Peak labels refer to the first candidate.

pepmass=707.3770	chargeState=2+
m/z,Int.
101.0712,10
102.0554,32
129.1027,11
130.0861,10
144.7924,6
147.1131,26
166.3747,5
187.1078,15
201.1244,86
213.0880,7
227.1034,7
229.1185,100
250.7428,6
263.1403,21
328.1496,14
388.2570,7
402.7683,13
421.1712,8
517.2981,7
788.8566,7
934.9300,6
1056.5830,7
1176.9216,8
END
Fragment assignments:
147.11,y(1)+
388.26,y(3)+
517.30,y(4)+
229.12,b(2)+
129.10,y(1)-H2O+
130.09,y(1)-NH3+
201.12,a(2)+
227.10,int EP
328.15,int PET
101.07,Q immonium
102.06,E immonium
Candidate: VEEPETLVELQK
Confidence: 90%
Chemical formula: C62H104N14O23; Theoretical neutral mass: 1412.7399 Da; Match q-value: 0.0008; From protein: ATP synthase mitochondrial F1 complex assembly factor 2 (Atpaf2, Q91YY4); Taxon: Mus musculus; Measured neutral mass: 1412.739 Da

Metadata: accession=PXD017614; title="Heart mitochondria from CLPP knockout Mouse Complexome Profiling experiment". This sample is of Mus musculus origin. Sample conditions: material: heart mitochondria; extract: digitonin, BN-PAGE gel slices. The peptides result from digestion with trypsin. Tandem mass spectra were obtained on Q Exactive. Multiply charged fragments may be listed at their singly charged m/z, since the data were charge-deconvoluted.